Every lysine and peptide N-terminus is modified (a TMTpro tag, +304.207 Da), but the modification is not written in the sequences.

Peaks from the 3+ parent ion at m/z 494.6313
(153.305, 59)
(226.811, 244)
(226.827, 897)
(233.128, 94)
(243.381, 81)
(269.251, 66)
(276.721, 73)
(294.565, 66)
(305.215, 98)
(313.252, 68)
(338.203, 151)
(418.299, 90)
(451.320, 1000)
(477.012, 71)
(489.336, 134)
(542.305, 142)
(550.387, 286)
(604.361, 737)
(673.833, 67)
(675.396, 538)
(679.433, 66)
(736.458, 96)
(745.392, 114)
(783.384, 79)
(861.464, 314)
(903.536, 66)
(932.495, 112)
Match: LADAADAVK
Probability correct: 99%
Explained intensity: 59%
Cleavages seen: 8 of 8
Precursor neutral mass: 1480.872 Da
Residues whose order the peaks leave open: none
Peak labels: y1 = 451.320; y2 = 550.387; y4 = 736.458; b1 = 418.299; b2 = 489.336; b3 = 604.361; b4 = 675.396; b6 = 861.464; b7 = 932.495; whole tag = 305.215

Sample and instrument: Peptides were produced with trypsin as the protease. MS instrument: Orbitrap Fusion Lumos.